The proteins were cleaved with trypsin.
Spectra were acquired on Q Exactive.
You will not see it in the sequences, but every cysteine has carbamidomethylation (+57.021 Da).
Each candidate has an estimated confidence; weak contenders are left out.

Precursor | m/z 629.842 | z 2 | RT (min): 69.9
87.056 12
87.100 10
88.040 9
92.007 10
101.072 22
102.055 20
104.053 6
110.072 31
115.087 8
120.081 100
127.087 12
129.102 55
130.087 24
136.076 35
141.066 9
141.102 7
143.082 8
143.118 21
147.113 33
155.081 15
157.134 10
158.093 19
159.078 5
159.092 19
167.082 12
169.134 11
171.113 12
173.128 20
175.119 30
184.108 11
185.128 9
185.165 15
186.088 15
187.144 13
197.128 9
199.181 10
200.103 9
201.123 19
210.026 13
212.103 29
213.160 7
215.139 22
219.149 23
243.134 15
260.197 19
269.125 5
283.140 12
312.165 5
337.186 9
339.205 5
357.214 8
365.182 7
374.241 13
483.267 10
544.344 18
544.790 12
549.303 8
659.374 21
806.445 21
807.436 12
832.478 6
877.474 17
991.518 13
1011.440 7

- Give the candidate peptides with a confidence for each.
  1) LGPNAFDGLNLK (99%)

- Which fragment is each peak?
  N immonium 87.056, D immonium 88.040, F immonium 120.081, y1-H2O 129.102, y1-NH3 130.087, a2 143.118, y1 147.113, b2 171.113, y2 260.197, int. GPN 269.125, int. PNA 283.140, y3-NH3 357.214, b4-NH3 365.182, y3 374.241, y5 544.344, y10++ 544.790, y6 659.374, y7 806.445, y8 877.474, y9 991.518

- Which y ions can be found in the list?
  y1, y2, y3, y5, y6, y7, y8, y9 and y10.

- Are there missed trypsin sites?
  There are none.

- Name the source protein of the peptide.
  Uncharacterized protein (PANT1444_LOCUS533, A0A7S0H8H1), residues 130 to 141.

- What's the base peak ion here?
  The ion F immonium gives the peak at m/z 120.081; it corresponds to the immonium ion of phenylalanine.